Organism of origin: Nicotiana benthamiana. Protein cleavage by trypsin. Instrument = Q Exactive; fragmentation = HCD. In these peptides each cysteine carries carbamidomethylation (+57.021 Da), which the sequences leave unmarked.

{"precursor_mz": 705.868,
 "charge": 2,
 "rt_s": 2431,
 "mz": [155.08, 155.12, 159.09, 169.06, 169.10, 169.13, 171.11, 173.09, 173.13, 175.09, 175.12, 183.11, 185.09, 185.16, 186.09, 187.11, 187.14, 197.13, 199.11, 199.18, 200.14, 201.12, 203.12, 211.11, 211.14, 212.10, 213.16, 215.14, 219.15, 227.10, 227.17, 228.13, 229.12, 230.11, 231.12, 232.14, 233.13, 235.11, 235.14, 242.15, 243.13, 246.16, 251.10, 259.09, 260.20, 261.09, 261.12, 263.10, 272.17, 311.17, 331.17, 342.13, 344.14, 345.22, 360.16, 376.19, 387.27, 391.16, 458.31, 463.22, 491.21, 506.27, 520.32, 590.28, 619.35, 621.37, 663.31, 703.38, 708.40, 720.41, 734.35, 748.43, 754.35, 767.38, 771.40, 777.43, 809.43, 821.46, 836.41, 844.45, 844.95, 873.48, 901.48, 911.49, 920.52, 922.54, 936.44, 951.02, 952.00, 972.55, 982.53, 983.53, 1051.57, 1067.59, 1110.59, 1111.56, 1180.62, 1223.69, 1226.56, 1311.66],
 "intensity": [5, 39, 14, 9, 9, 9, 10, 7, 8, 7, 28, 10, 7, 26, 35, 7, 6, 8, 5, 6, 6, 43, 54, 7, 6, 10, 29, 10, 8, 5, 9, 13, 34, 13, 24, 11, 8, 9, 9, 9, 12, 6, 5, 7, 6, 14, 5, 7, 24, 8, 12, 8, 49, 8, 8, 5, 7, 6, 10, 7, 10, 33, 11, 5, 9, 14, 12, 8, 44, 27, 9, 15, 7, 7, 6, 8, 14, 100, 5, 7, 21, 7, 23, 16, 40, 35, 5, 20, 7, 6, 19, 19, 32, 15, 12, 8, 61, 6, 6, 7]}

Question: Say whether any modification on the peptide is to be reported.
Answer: No, none to report.

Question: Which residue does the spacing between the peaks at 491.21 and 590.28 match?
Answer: The residue mass of valine (V) is 99.07, which matches the gap of 99.07.

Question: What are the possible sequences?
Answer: DLDFVTTLPYAR
Probability correct: 0.99

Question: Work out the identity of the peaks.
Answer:
| m/z | ion |
|---|---|
| 175.12 | y1 |
| 201.12 | a2 |
| 211.11 | b2-H2O |
| 229.12 | b2 |
| 246.16 | y2 |
| 344.14 | b3 |
| 376.19 | internal-LDF |
| 463.22 | a4 |
| 491.21 | b4 |
| 506.27 | y4 |
| 590.28 | b5 |
| 619.35 | y5 |
| 703.38 | y6-NH3 |
| 720.41 | y6 |
| 821.46 | y7 |
| 920.52 | y8 |
| 1067.59 | y9 |

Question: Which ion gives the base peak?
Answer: The ion y7 gives the peak at m/z 821.46; it corresponds to the last 7 residues (TTLPYAR), charge 1+.

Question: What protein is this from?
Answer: 5-epi-aristolochene synthase (EAS3, Q40577, Nicotiana tabacum), residues 253 to 264 (not unique: other genes encoding it, 27).

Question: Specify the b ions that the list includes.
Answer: b2, b3, b4 and b5.